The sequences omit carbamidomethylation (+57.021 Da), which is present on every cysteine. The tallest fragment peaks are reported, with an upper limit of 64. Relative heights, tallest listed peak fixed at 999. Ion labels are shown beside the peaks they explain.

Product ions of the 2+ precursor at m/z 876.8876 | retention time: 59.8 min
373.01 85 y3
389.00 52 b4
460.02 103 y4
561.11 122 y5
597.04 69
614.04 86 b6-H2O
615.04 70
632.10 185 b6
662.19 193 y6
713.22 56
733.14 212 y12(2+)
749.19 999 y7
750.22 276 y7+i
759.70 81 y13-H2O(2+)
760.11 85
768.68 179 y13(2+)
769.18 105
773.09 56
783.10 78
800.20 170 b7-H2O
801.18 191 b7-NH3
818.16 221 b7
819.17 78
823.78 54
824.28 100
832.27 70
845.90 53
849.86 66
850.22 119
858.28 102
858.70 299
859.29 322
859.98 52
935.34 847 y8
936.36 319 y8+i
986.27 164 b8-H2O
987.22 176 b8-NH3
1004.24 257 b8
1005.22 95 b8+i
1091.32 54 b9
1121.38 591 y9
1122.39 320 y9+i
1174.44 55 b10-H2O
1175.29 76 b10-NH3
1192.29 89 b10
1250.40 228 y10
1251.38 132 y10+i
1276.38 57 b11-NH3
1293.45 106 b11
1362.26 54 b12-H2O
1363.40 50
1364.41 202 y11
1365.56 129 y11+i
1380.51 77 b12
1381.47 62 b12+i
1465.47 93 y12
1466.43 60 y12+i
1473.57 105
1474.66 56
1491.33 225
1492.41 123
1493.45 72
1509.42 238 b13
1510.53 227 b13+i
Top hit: DTATNEWWSTTSEPK
Conf.: 0.99
Modified residues: none; Elemental formula: C76H109N19O29; Theoretical neutral mass: 1751.7639 Da; Precursor error: -1.8 ppm; Backbone bonds with an ion: 12 of 14; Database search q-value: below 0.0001; Order taken from the database: D1-T2, P14-K15

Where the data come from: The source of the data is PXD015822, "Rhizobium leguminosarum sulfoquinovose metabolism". Species: Rhizobium cf. leguminosarum. The study examines how Rhizobium leguminosarum metabolises sulfoquinovose by comparing whole-cell proteomes of cultures grown with and without sulfoquinovose. Five biological replicates per growth condition were analysed by label-free quantification. Sample conditions: material: whole cell lysate; treatment: sulfoquinovose. Digested with trypsin. The instrument was LTQ Orbitrap Elite, and the fragmentation method was CID. Low-resolution MS/MS; allow 0.5 m/z on fragment masses.